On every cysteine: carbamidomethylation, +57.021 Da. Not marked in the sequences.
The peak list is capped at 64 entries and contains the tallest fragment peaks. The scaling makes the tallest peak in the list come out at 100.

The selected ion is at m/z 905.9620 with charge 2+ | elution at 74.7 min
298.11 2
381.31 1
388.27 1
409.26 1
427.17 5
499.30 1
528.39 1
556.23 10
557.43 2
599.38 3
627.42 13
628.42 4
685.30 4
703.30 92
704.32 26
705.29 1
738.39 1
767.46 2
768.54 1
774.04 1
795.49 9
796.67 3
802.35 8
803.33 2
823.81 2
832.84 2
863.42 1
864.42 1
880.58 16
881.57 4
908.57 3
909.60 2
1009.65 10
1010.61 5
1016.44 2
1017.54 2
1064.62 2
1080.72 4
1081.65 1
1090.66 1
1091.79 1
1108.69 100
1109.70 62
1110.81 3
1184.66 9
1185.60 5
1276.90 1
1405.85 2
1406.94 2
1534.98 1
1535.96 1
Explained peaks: 703.30 = y6 | 802.35 = y7 | 1184.66 = y11 | 627.42 = b6 | 795.49 = b8 | 908.57 = b9 | 1009.65 = b10 | 1108.69 = b11 | 1405.85 = b14 | 685.30 = y6-H2O | 1090.66 = b11-H2O | 599.38 = a6 | 880.58 = a9 | 1080.72 = a11 | 628.42 = b6 13C | 704.32 = y6 13C | 796.67 = b8 13C | 803.33 = y7 13C | 909.60 = b9 13C | 1010.61 = b10 13C | 1109.70 = b11 13C | 1185.60 = y11 13C | 1406.94 = b14 13C
Suggested sequence: RAITGQPAITVPAEEEE
Estimated probability: 0.99
Chemical formula: C77H127N21O29 | Precursor mass error: -0.8 ppm | Explained intensity: 87% | Cleavages seen: 6 of 16 | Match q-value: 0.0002 | Protein's organism: Schizosaccharomyces pombe | Precursor neutral mass: 1809.909 Da

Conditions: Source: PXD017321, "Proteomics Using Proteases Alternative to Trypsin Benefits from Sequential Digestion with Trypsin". This sample is of Schizosaccharomyces pombe OY26 origin. Sample details: strain: oy26; material: whole cell lysate; extract: in-gel digest with GluC. The protein sample was treated with Glu-C for digestion. Acquisition: CID on LTQ Orbitrap Elite. MS2 resolution: low (0.5 m/z tolerance).